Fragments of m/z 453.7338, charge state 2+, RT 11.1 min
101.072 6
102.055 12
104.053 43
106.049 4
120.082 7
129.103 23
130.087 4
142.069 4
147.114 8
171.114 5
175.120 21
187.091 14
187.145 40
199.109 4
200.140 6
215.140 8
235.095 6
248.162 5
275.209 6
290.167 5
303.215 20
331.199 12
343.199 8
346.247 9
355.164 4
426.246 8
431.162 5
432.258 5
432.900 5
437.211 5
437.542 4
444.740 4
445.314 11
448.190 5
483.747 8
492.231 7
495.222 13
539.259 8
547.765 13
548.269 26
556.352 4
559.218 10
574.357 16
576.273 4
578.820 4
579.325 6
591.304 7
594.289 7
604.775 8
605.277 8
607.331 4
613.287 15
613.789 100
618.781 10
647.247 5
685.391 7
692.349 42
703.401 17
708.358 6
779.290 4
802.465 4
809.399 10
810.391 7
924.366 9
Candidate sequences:
1. PTYVDPSK [fairly confident]
Mods: none
Theoretical neutral mass: 905.4494 Da
Precursor error: +4.0 ppm
Share of listed intensity explained: 9%
Cleavages seen: 3 of 7
Source protein: Adenylylsulphate reductase, beta subunit (aprB, Q72DT3)
Position in protein: 2-9
Taxon: Nitratidesulfovibrio vulgaris
Residues whose order the peaks leave open: P1-T2, Y3-D5, P6-S7
Interpreted peaks: 129.103 -> y1-18, 331.199 -> y3, 147.114 -> y1, 708.358 -> y6, 171.114 -> a2, 130.087 -> y1-17, 199.109 -> b2, 576.273 -> b5
Apparently also in the isolation window: M[+15.9949]GPEQVEEVAKK/3 at m/z 454.23, with 275.209 -> y2, 346.247 -> y3, 431.162 -> b4, 445.314 -> y4, 559.218 -> b5, 574.357 -> y5, 703.401 -> y6

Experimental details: The study covers Nitratidesulfovibrio vulgaris str. Hildenborough and Methanococcus maripaludis S2. Experimental condition: material: whole cells; medium: CCMA medium, anaerobic, 37 °C; time: stationary phase. Protease for the digest: trypsin. Spectra from Orbitrap Exploris 480, fragmentation method HCD.